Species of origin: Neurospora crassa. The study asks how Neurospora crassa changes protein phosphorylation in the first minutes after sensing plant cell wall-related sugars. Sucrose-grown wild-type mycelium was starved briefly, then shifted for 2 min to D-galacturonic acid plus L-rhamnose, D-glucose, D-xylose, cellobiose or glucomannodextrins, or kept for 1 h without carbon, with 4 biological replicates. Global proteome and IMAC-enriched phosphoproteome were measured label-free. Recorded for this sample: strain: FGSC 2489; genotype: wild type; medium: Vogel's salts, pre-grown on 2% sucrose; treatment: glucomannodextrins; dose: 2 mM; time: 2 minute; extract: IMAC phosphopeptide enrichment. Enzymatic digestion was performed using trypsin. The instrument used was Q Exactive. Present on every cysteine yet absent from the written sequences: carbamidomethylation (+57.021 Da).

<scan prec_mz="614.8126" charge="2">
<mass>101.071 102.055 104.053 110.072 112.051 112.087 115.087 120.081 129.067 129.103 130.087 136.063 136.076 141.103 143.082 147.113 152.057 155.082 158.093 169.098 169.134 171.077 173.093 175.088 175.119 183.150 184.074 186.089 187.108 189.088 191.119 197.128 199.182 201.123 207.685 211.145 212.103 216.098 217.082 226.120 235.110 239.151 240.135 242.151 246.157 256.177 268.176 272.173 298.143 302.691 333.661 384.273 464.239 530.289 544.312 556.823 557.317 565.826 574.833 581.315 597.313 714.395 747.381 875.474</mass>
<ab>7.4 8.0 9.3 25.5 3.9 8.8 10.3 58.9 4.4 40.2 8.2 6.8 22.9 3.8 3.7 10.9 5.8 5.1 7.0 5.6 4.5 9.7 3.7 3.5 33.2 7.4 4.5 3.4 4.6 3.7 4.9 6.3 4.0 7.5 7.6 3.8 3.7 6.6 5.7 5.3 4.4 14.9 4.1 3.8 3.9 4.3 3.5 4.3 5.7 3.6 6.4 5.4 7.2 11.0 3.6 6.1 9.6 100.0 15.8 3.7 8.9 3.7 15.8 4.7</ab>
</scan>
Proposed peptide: VRKPS[+79.9663]FSTAR (70%) or VRKPSFS[+79.9663]TAR (20%) or VRKPSFST[+79.9663]AR (10%)
Same sequence; the site is what is uncertain.
Protein match: Tubulin folding cofactor C (NCU02254, V5IKG7)
Taxon: Neurospora crassa
Fragment matches, assuming the first:
112.09,imm(R-NH3)
120.08,imm(F)
158.09,y1-NH3
175.12,y1
239.15,b2-NH3
246.16,y2
256.18,b2
384.27,b3
565.83,precursor-H3PO4++
581.32,y5
747.38,y7-H3PO4
875.47,y8-H3PO4